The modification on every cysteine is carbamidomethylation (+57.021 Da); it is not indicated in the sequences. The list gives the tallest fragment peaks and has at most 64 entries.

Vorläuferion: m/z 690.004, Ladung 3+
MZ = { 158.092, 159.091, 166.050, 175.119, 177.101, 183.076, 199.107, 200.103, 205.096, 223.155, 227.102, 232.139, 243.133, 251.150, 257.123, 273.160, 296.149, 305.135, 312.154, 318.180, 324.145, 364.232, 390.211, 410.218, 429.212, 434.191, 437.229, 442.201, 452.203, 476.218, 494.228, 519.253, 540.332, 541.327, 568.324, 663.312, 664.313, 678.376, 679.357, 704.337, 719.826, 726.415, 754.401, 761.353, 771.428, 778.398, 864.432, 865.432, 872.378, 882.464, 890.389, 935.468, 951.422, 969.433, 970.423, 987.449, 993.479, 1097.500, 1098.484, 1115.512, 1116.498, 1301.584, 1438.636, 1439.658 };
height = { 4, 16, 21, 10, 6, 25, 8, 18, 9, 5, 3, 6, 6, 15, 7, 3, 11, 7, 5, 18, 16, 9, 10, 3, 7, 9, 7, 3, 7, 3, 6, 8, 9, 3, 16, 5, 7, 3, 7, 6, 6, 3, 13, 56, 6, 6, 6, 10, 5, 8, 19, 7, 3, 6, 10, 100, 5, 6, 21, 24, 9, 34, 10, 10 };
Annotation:
175.119  y1 +R
390.211  y3 +QS
519.253  y4 +E
704.337  y6 +GQ
761.353  y7 +G
890.389  y8 +E
987.449  y9 +P
494.228  y9^2
1115.512  y10 +Q
1301.584  y11 +W
1438.636  y12 +H
719.826  y12^2
200.103  b2 +AQ
257.123  b3 +G
158.092  y1-NH3
872.378  y8-H2O
969.433  y9-H2O
970.423  y9-NH3
1097.500  y10-H2O
1098.484  y10-NH3
183.076  b2-NH3
177.101  int(GF-CO)
199.107  int(PE-CO)
205.096  int(GF)
223.155  int(LH-CO)
227.102  int(PE)
251.150  int(LH)
296.149  int(HW-CO)
318.180  int(GFL)
324.145  int(HW)
364.232  int(LLH)
437.229  int(LHW)
452.203  int(HWQ)
159.091  imm W
Proposed peptide: AQGFLLHWQPEGGQEQSR
Est. probability: 99%
Modifications: none
Monoisotopic mass: 2066.9922 Da
Matched intensity: 71%
Bonds covered: 12 of 17
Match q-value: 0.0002
Organism: Homo sapiens
Neutral mass: 2066.990 Da

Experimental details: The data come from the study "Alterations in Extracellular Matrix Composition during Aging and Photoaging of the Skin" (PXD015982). The sample derives from Homo sapiens. Conditions of this sample: material: skin, inner arm (sun-protected). Enzyme used for proteolysis: trypsin. The data come from LTQ Orbitrap Velos.